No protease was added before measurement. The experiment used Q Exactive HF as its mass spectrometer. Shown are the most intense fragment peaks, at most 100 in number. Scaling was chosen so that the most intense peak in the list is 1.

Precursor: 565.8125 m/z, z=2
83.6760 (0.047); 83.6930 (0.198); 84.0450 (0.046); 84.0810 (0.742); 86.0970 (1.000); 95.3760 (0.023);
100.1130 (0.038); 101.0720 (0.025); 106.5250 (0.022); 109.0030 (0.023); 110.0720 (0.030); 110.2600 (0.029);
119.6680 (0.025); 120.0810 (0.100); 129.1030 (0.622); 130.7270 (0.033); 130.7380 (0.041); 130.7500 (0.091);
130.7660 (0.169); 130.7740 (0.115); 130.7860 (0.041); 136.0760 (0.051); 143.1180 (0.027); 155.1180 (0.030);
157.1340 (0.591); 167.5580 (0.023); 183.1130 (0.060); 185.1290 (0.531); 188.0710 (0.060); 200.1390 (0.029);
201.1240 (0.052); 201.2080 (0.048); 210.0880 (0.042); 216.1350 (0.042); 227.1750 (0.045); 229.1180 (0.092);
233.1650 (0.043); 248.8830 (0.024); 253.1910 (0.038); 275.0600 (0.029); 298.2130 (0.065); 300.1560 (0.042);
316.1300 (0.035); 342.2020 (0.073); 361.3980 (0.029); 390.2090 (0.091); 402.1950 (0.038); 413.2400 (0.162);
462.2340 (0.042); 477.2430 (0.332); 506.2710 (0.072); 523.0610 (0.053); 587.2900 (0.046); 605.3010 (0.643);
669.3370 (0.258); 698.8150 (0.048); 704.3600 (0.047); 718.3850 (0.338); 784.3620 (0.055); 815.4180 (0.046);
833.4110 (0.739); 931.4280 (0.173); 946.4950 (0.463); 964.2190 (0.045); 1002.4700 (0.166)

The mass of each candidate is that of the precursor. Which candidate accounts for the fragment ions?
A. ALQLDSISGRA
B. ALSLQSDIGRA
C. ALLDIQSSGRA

Choice C, ALLDIQSSGRA. Matched b and y ion counts: 3 for A, 2 for B and 9 for C.

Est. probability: 0.99
Labelled peaks:
imm Q-NH3 84.0450
imm L/I 86.0970
imm Q 101.0720
a2+ 157.1340
b2+ 185.1290
int(LD-CO) 201.1240
int(LL) 227.1750
int(LD) 229.1180
b3+ 298.2130
int(LLD) 342.2020
y4+ 390.2090
b4+ 413.2400
y5+ 477.2430
y6-H2O+ 587.2900
y6+ 605.3010
y7+ 718.3850
y8+ 833.4110
y9+ 946.4950